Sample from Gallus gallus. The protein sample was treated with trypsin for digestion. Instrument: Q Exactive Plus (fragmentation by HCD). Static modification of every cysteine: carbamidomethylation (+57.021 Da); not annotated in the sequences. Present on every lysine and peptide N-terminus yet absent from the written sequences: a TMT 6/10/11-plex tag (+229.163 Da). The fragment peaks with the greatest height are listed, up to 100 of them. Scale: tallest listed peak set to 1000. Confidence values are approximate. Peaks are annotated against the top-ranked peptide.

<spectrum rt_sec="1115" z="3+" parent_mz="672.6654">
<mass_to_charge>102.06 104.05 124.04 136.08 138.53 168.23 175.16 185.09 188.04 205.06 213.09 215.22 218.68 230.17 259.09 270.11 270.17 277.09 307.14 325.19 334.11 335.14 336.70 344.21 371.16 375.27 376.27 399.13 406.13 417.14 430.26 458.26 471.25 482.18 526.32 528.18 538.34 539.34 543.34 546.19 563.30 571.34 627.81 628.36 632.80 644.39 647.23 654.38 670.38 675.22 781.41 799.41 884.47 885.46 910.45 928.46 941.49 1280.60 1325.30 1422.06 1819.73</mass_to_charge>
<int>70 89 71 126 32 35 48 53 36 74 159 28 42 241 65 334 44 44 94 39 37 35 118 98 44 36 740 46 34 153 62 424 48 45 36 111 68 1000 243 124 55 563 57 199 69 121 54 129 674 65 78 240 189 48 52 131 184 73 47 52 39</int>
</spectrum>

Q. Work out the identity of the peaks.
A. E immonium at 102.06 | M immonium at 104.05 | Y immonium at 136.08 | internal PD-CO at 185.09 | internal GM[Oxidation] at 205.06 | internal PD at 213.09 | whole tag at 230.17 | internal EE at 259.09 | internal PDG at 270.11 | y2^2+ at 270.17 | internal M[Oxidation]E at 277.09 | internal GM[Oxidation]E at 334.11 | b1 at 344.21 | internal TPDG at 371.16 | y1 at 376.27 | internal M[Oxidation]EE at 406.13 | internal PDGM[Oxidation] at 417.14 | a2 at 430.26 | b2 at 458.26 | y2 at 539.34 | a3 at 543.34 | internal PDGM[Oxidation]E at 546.19 | b3 at 571.34 | b4-H2O at 654.38 | y3 at 670.38 | internal PDGM[Oxidation]EE at 675.22 | y4-H2O at 781.41 | y4 at 799.41 | b6 at 884.47 | y5-H2O at 910.45 | y5 at 928.46 | b7 at 941.49 | y9-CH4SO at 1280.60

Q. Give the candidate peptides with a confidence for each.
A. NNITPDGM[Oxidation]EEMYK (99%)

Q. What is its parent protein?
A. Large ribosomal subunit protein uL18 (RPL5, P22451), residues 229 to 241.

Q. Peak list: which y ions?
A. y1, y2, y3, y4 and y5.

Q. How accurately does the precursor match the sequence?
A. Referenced to the computed m/z of 672.6655, the error is -0.1 ppm.